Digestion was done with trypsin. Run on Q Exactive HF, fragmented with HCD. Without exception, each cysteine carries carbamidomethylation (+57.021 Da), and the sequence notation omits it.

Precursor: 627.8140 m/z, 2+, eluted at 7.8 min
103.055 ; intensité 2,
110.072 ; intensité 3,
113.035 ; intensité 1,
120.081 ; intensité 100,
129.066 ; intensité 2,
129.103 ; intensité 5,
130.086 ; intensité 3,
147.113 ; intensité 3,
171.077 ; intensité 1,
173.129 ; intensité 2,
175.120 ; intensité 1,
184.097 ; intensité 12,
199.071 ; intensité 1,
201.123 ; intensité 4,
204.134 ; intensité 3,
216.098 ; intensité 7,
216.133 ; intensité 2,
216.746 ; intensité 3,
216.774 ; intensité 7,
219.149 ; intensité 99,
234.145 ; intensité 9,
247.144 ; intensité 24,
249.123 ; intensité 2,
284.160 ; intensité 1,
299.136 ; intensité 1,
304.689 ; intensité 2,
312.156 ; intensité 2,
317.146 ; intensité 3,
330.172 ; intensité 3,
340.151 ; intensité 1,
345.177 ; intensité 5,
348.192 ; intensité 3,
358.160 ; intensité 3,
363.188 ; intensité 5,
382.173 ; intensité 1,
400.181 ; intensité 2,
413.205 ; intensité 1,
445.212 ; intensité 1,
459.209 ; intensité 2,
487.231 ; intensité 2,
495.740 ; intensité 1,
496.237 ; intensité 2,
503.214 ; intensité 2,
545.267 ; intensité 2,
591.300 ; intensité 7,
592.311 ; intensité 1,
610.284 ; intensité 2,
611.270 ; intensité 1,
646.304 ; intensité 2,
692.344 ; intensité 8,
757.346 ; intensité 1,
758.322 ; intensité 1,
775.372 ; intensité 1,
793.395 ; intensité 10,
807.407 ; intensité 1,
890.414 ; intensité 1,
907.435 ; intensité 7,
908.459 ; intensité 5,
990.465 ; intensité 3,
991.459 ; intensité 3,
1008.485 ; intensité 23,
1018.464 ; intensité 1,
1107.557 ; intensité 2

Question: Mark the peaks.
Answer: y1 = 147.113, y2 = 234.145, y3 = 363.188, y4 = 591.300, y5 = 692.344, y6 = 793.395, y7 = 907.435, y8 = 1008.485, y9 = 1107.557, b2 = 247.144, b3 = 348.192, y1-H2O = 129.103, y1-NH3 = 130.086, y2-H2O = 216.133, y3-H2O = 345.177, y7-NH3 = 890.414, y8-H2O = 990.465, y8-NH3 = 991.459, y8-H2O^2 = 495.740, y8-NH3^2 = 496.237, b4-NH3 = 445.212, b5-H2O = 545.267, a2 = 219.149, internal-VT-CO = 173.129, internal-VT = 201.123, internal-TN = 216.098, internal-TNT-H2O = 299.136, internal-TNT = 317.146, internal-K[Succinyl]E-H2O = 340.151, internal-K[Succinyl]E = 358.160, internal-TK[Succinyl]E = 459.209, F immonium = 120.081

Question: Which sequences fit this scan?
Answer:
#1 FVTNTTK[Succinyl]ESK (confidence 0.99)

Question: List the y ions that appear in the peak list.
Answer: y1, y2, y3, y4, y5, y6, y7, y8 and y9.